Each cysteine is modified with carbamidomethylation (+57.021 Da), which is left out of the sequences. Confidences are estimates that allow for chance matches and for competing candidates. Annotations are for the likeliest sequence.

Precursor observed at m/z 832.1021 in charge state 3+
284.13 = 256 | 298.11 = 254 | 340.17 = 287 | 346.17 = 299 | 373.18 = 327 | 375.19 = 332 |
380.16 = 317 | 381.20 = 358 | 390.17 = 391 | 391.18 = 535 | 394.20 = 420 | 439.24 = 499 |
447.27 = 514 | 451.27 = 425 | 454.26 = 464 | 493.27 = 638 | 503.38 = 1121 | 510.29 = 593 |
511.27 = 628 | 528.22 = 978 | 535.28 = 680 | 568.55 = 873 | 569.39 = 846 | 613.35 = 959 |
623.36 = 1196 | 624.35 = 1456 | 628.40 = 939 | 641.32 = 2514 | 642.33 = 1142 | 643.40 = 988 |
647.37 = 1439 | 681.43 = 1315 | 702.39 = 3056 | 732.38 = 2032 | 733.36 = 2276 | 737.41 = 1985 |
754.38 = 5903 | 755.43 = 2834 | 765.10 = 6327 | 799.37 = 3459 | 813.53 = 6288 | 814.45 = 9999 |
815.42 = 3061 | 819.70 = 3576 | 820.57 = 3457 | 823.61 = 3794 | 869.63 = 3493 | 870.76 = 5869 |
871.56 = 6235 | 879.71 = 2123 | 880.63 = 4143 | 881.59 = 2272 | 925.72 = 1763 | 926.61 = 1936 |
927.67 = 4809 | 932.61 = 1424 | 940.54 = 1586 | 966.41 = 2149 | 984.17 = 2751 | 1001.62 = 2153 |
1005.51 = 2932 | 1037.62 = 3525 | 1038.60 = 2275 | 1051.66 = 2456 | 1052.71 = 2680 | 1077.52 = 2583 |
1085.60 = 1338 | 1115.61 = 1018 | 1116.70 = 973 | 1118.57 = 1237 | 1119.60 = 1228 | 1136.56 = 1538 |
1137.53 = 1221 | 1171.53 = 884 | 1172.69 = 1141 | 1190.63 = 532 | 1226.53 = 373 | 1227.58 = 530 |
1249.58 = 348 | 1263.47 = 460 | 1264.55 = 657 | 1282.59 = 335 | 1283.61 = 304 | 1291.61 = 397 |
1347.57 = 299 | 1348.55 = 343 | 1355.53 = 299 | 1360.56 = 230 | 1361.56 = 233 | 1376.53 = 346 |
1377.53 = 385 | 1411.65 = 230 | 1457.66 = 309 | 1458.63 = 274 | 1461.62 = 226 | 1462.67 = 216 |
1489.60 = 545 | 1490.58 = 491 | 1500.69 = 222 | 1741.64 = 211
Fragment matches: y3 +NEK[+4.0251] at 394.20, y4 +V at 493.27, y8 at 1005.51, y8²⁺ at 503.38, y9 +I at 1118.57, y11 +EL at 1360.56, y12 +P at 1457.66, y13²⁺ +A at 765.10, y15²⁺ +PD at 870.76, y16²⁺ +I at 927.67, y17²⁺ +L at 984.17, y18²⁺ +H at 1052.71, y18³⁺ at 702.39, y20²⁺ +FE at 1190.63, b3 +NFE at 391.18, b4 +H at 528.22, b5 +L at 641.32, b6 +I at 754.38, b8 +PD at 966.41, b9 +A at 1037.62, b11 +PE at 1263.47, b12 +L at 1376.53, b13 +I at 1489.60, b17²⁺ at 1001.62, b20²⁺ +VNE at 1172.69, b3-H2O at 373.18, b4-NH3 at 511.27, b6-NH3 at 737.41, b5-H2O or b11-H2O²⁺ at 623.36, y14-H2O²⁺ or b14²⁺ at 813.53, b5 M+1 at 642.33, b6 M+1 at 755.43, b9 M+1 at 1038.60, y11 M+1 at 1361.56, y12 M+1 at 1458.63, b13 M+1 at 1490.58
Match: NFEHLIPDAPELIHDFLVNEK[+4.0251] - firm
Molecular formula: C115H168[2H]4N28O34 | Monoisotopic mass: 2493.2842 Da | Share of listed intensity explained: 44% | Backbone bonds with an ion: 14 of 20 | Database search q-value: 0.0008 | From protein: Coatomer subunit beta (COPB1, P53618) | Precursor neutral mass: 2493.284 Da

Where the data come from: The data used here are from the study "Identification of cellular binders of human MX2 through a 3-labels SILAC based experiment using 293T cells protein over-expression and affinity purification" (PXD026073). The origin of the sample is Homo sapiens. The sample: strain: 293T; material: cell lysate; extract: streptavidin affinity purification. Cleaved with trypsin. The instrument in this experiment was LTQ Orbitrap Velos. Low-resolution MS/MS; allow 0.5 m/z on fragment masses.